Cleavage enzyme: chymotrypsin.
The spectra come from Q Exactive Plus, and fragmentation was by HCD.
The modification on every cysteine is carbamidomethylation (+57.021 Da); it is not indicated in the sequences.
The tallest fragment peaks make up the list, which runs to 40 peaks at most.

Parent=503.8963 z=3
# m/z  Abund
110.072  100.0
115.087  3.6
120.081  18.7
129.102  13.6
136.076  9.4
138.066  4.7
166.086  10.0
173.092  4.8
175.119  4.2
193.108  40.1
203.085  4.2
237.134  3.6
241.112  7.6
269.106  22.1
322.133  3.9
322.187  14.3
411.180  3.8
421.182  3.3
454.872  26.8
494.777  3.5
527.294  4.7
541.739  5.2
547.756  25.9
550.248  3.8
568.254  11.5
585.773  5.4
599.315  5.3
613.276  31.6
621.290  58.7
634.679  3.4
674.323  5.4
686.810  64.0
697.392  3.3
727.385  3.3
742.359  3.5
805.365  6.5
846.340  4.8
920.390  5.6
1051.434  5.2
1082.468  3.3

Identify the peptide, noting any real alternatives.
HMAAPRYDMDRF (99%)

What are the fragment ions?
110.072 is imm. H, 120.081 is imm. F, 136.076 is imm. Y, 166.086 is y1, 203.085 is int MA, 241.112 is a2, 269.106 is b2, 322.133 is b3-H2O, 322.187 is y2, 411.180 is b4, 541.739 is y8-NH3++, 550.248 is y8++, 568.254 is y4, 585.773 is y9++, 621.290 is y10++, 686.810 is y11++, 846.340 is y6, 1082.468 is y8-NH3

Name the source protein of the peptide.
NADH dehydrogenase [ubiquinone] iron-sulfur protein 7, mitochondrial (NDUFS7, O75251), residues 95 to 106.

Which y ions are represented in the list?
y1, y2, y4, y6, y8, y9, y10 and y11.

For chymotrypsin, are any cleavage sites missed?
Cleavage was missed after Y7, for a total of 1.

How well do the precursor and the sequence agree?
We calculate m/z 503.8957, so the error is +1.2 ppm.